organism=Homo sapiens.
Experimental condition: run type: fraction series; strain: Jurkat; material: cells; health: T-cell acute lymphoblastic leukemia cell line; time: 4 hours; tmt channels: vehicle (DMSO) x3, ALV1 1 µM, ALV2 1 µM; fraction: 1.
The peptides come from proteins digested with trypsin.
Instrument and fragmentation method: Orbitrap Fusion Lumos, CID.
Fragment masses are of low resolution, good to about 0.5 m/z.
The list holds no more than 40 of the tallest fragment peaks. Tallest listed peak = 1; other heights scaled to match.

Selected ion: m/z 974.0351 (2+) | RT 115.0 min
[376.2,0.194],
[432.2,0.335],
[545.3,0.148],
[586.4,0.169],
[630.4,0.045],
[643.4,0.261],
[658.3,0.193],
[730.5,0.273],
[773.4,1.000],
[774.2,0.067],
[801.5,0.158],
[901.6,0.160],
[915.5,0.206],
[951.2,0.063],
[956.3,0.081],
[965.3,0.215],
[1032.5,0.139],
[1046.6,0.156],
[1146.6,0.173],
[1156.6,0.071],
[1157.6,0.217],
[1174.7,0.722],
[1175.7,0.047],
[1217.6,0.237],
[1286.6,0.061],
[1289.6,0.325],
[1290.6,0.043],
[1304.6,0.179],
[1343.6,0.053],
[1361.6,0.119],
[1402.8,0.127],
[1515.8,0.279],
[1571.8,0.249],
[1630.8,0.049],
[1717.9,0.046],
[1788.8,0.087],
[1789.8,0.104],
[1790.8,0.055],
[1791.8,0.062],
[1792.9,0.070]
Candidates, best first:
1. [+229.1629]-SDLIDQMNASGPIK[+229.1629] | 99%
Modified residues: a TMT 6/10/11-plex tag on the N-terminus and a TMT 6/10/11-plex tag on K14
Precursor error: +0.4 ppm
Explained intensity: 92%
Cleavages seen: 12 of 13
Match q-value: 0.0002
Neutral mass: 1946.056 Da
Ion assignments: y1 376.2; b2 432.2; b3 545.3; y3 586.4; a4 630.4; y4 643.4; b4 658.3; y5 730.5; b5 773.4; b5+i 774.2; y6 801.5; b6 901.6; y7 915.5; parent-H2O^2 965.3; b7 1032.5; y8 1046.6; b8 1146.6; y9-H2O 1156.6; y9-NH3 1157.6; y9 1174.7; y9+i 1175.7; b9 1217.6; b10-H2O 1286.6; y10 1289.6; y10+i 1290.6; b10 1304.6; b11-H2O 1343.6; b11 1361.6; y11 1402.8; y12 1515.8; b13 1571.8; y13 1630.8